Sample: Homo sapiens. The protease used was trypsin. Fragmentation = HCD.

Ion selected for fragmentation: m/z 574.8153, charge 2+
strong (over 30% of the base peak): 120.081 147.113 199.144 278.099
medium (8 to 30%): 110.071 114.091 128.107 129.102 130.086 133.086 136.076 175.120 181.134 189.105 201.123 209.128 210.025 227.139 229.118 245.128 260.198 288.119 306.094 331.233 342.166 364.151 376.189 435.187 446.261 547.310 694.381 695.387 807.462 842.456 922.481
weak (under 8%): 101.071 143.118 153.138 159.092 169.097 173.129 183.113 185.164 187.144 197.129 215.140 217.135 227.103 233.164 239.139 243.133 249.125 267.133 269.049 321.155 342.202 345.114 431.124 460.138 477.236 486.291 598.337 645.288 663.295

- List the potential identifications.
  (ac)-AIDLFTDAIK
ID confidence: 99%
Close rivals: nothing close

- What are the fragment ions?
  120.081 [immonium F], 129.102 [y1-H2O], 130.086 [y1-NH3], 147.113 [y1], 199.144 [a2], 201.123 [ID-CO internal], 209.128 [b2-H2O], 227.139 [b2], 229.118 [ID internal], 249.125 [FT internal], 260.198 [y2], 288.119 [TDA internal], 331.233 [y3], 342.166 [b3], 342.202 [IDL internal], 364.151 [FTD internal], 376.189 [DLF internal], 435.187 [FTDA internal], 446.261 [y4], 477.236 [DLFT internal], 547.310 [y5], 694.381 [y6], 807.462 [y7], 922.481 [y8]